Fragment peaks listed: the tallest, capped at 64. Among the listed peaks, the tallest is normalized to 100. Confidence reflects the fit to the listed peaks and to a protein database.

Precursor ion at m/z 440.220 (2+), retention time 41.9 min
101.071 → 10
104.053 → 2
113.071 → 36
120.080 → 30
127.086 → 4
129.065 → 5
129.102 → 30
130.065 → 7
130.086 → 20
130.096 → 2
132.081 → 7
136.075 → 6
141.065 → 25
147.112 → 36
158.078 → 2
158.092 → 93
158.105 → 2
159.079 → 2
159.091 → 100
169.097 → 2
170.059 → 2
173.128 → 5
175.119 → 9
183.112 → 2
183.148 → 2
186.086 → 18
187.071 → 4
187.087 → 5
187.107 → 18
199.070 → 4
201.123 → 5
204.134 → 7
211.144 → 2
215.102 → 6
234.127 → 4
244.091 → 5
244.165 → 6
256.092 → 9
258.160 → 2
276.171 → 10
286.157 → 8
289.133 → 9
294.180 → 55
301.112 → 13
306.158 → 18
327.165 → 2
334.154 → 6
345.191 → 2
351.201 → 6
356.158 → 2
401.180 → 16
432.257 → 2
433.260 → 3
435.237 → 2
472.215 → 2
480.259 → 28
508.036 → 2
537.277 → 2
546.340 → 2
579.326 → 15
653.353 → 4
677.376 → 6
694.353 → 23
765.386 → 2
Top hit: [+57.0215]-GADVWFK
Probability: 85%
Calculated monoisotopic mass: 878.4287 Da; Backbone bonds with an ion: 6 of 6; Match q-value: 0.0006; Species: Homo sapiens; Neutral mass: 878.425 Da
Peak labels: Imm-F at 120.080; y_1-H2O+ at 129.102; y_1-NH3+ at 130.086; y_1+ at 147.112; a_2+ at 158.092; Imm-W at 159.091; b_2+ at 186.086; AD internal at 187.071; DV-CO internal at 187.107; DV internal at 215.102; y_2-H2O+ at 276.171; y_2+ at 294.180; b_3+ at 301.112; WF-CO internal at 306.158; WF internal at 334.154; DVW internal at 401.180; ADVW internal at 472.215; y_3+ at 480.259; y_4+ at 579.326; y_5+ at 694.353; y_6+ at 765.386

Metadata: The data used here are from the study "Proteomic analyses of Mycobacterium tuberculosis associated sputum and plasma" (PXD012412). Species listed for the study: Mycobacterium tuberculosis and Homo sapiens. Recorded for this sample: extract: FASP tryptic digest. Protease for the digest: trypsin. For these measurements the instrument was Q Exactive and fragmentation was done by HCD.